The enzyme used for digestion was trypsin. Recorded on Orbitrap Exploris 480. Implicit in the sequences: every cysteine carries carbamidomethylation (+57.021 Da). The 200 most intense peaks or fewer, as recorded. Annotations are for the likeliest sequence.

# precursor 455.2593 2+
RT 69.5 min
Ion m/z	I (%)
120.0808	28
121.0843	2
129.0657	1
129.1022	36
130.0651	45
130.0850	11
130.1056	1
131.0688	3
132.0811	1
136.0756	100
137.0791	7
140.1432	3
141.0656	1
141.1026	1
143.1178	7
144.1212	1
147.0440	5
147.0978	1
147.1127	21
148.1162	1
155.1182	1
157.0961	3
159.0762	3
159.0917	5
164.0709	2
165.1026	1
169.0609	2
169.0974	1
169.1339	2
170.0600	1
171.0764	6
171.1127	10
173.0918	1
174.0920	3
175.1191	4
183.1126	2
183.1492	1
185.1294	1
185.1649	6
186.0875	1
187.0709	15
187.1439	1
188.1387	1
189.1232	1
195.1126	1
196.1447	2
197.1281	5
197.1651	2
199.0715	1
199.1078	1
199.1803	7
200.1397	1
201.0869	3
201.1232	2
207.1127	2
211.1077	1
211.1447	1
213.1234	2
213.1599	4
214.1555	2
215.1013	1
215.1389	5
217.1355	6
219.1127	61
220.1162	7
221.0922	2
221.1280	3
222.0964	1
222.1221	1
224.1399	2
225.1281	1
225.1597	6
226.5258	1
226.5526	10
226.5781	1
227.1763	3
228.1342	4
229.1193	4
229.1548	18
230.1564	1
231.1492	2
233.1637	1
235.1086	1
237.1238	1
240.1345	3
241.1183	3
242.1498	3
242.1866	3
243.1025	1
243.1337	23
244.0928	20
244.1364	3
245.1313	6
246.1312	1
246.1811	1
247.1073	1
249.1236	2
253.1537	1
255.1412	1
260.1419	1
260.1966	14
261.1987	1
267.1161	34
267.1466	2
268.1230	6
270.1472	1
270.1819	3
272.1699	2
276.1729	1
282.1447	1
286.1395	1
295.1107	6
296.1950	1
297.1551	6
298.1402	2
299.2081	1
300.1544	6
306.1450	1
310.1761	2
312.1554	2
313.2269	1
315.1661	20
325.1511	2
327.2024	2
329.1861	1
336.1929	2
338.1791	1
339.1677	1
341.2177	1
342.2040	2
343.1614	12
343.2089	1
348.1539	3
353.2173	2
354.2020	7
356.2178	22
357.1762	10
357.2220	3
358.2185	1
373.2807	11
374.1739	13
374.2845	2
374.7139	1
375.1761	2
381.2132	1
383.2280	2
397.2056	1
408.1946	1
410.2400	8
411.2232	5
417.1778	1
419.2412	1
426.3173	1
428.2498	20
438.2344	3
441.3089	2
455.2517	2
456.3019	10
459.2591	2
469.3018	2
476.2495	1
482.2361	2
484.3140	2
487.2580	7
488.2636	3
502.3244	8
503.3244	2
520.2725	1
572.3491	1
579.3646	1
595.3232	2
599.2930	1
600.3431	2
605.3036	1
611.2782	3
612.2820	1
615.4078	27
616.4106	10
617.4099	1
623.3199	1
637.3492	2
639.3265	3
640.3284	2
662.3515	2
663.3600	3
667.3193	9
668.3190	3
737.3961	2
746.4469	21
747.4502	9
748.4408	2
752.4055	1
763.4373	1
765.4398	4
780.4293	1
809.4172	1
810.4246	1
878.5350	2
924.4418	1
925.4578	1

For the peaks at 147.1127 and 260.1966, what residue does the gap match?
Between the peaks lies a gap of 113.0839, matching leucine or isoleucine (L/I), for which the residue mass is 113.0841.

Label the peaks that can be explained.
y_1-H2O	129.1022
y_1-NH3	130.0850
y_1-H2O isotope	130.1056
Imm-Y	136.0756
Imm-Y isotope	137.0791
y_1	147.1127
y_1 isotope	148.1162
y_2-H2O	242.1866
y_2	260.1966
y_2 isotope	261.1987
a_2	267.1161
b_2	295.1107
internal-LEL	356.2178
internal-LEL isotope	357.2220
y_3	373.2807
internal-MLE	374.1739
y_3 isotope	374.2845
internal-MLE isotope	375.1761
b_3	408.1946
internal-LELI	469.3018
y_4-H2O	484.3140
internal-MLEL	487.2580
internal-MLEL isotope	488.2636
y_4	502.3244
y_4 isotope	503.3244
y_5	615.4078
y_5 isotope	616.4106
y_5 2nd isotope	617.4099
y_6	746.4469
y_6 isotope	747.4502

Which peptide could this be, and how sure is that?
YMLELIK (prob. 99%)

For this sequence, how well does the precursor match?
Calc. m/z 455.2593, error -0.1 ppm.

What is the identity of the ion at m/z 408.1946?
The peak at m/z 408.1946 belongs to b_3, i.e. the first 3 residues (YML), charge 1+.